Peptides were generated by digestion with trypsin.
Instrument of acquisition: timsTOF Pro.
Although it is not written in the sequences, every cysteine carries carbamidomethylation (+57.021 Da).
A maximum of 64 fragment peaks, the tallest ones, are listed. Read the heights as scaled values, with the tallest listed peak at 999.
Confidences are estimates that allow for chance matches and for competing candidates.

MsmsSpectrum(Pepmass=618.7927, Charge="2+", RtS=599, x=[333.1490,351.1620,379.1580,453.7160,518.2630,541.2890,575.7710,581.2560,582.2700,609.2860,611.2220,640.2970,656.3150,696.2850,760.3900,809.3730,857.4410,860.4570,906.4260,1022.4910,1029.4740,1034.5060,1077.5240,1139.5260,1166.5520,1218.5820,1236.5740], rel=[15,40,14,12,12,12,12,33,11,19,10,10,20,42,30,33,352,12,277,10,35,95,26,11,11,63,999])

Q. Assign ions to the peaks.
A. y5 = 581.2560, y6 +D = 696.2850, y7 +I = 809.3730, y8 +P = 906.4260, y8 2+ = 453.7160, y9 +K = 1034.5060, b5 = 541.2890, b6 +D = 656.3150, parent = 1236.5740

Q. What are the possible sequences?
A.
* SDKPIDYEGGR, confident, 99%